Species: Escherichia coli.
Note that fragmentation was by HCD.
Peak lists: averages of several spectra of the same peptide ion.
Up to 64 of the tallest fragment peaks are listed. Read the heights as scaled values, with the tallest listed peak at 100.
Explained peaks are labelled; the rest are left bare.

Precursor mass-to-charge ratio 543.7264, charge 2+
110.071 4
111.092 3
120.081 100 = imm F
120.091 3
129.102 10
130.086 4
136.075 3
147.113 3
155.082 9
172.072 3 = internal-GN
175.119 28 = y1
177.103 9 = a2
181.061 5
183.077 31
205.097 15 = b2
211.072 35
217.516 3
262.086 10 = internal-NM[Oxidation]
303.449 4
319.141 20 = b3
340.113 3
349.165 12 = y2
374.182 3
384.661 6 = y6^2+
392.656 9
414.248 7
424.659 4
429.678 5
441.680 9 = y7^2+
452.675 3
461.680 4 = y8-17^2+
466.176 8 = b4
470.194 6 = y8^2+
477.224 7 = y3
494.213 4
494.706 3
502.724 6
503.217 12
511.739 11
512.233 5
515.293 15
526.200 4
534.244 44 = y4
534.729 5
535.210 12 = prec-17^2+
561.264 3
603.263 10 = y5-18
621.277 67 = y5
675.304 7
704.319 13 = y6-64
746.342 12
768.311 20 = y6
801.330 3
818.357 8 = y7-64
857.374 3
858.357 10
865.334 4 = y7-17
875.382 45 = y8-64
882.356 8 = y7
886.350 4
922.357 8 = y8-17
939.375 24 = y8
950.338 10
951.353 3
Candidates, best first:
* FGNM[Oxidation]SGQM[Carbamyl]R | very strong
Modified residues: oxidation on M4 and carbamylation on M8
Bonds covered: 8 of 8
Taxon: Escherichia coli
Stretches of unproven order: none